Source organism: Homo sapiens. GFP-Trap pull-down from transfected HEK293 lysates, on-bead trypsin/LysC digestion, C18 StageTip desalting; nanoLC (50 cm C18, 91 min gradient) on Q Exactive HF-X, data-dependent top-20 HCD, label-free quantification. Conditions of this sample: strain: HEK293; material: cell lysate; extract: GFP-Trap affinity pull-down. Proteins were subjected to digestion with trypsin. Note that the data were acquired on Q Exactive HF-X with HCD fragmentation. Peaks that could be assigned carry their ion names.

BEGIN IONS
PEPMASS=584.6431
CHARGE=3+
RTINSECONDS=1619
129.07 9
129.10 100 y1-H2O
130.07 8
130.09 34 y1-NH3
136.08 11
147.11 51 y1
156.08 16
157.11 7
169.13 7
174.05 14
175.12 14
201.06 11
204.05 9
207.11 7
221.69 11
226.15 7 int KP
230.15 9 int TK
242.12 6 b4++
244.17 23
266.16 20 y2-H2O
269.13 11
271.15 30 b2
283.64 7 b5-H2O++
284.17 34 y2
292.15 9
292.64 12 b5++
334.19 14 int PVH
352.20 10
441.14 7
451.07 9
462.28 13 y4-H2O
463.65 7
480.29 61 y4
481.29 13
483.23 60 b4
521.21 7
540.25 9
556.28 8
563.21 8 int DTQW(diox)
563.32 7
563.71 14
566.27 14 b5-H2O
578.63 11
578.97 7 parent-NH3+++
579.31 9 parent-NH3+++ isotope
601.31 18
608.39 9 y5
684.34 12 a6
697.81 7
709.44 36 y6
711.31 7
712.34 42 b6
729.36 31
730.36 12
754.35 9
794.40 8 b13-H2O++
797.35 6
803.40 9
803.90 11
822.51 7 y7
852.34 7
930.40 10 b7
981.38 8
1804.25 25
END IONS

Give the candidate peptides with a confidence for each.
RNPDTQW(diox)ITKPVHK
Match confidence: probable, 90%
Other possibilities: none close

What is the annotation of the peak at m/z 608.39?
m/z 608.39 is identified as y5, representing the last 5 residues (KPVHK), charge 1+.

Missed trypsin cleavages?
1, located after R1.